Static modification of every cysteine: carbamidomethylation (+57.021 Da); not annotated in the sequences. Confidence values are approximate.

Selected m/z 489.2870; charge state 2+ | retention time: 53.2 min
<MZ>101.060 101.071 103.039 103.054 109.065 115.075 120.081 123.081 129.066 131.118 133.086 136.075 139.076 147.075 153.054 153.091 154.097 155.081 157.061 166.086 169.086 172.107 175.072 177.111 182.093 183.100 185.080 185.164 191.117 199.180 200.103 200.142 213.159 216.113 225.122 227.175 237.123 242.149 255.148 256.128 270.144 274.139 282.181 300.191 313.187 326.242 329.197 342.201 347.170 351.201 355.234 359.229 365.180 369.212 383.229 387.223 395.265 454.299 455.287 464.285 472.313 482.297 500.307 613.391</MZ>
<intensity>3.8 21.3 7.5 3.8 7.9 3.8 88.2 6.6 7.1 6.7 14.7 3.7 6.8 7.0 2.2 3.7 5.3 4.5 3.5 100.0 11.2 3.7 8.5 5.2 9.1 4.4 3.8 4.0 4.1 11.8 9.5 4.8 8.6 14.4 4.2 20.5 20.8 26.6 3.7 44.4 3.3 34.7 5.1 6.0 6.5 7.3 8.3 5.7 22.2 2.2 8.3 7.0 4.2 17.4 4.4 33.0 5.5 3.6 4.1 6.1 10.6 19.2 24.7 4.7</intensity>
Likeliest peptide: SSVLLIQAF, 99%
Mods: none; Intensity explained: 75%; Backbone bonds with an ion: 7 of 8; Protein match: Unconventional myosin-Ia (Myo1a, O88329); Residues: 745-753; Species: Mus musculus; Neutral mass: 976.559 Da; Cleavage: one end was not made by the enzyme; Residues whose order the peaks leave open: none
Marked peaks:
166.086 y(1)
237.123 y(2)
365.180 y(3)
175.072 b(2)
274.139 b(3)
387.223 b(4)
500.307 b(5)
613.391 b(6)
347.170 y(3)-H2O
157.061 b(2)-H2O
256.128 b(3)-H2O
369.212 b(4)-H2O
482.297 b(5)-H2O
147.075 a(2)
359.229 a(4)
472.313 a(5)
172.107 int(QA-CO)
185.164 int(VL-CO)
199.180 int(LL-CO)
200.103 int(QA)
213.159 int(VL)
227.175 int(LL)
242.149 int(IQ)
282.181 int(SVL-H2O)
300.191 int(SVL)
313.187 int(IQA)
326.242 int(VLL)
355.234 int(LIQ)
101.071 immonium Q
120.081 immonium F

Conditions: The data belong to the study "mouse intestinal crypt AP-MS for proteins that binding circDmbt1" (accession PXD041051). Origin (species): Mus musculus. Recorded for this sample: material: intestinal crypt protein extract; treatment: control RNA probe pull-down; extract: biotin RNA probe pull-down eluate. Peptides were generated by digestion with trypsin. Data were collected with HCD fragmentation on Q Exactive.